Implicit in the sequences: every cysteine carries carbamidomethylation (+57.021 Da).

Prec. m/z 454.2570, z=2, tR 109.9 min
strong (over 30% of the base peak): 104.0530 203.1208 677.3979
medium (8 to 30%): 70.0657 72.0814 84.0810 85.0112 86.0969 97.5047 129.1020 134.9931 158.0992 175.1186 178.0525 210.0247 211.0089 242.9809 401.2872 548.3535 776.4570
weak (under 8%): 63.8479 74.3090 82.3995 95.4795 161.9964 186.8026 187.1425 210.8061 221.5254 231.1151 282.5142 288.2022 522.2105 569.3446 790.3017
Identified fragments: 72.0814 [imm. V], 86.0969 [imm. L/I], 104.0530 [imm. M], 175.1186 [y1], 203.1208 [a2], 231.1151 [b2], 288.2022 [y2], 401.2872 [y3], 548.3535 [y4], 677.3979 [y5], 776.4570 [y6]
Candidate: MVEFLLR (confidence 99%)
Mods: none
Chemical formula: C42H70N10O10S
Theoretical neutral mass: 906.4997 Da
Precursor mass error: -0.3 ppm
Bond coverage: 6 of 6
From protein: Uncharacterized protein (Tc00.1047053511445.130, Q4DIY1)
Protein positions: 378-384
Protein's organism: Trypanosoma cruzi
Residues the ladder does not order: none

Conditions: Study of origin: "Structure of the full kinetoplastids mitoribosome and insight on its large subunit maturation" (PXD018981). The study covers Leishmania tarentolae and Trypanosoma cruzi cruzi. The protease here was trypsin. Instrument = Q Exactive.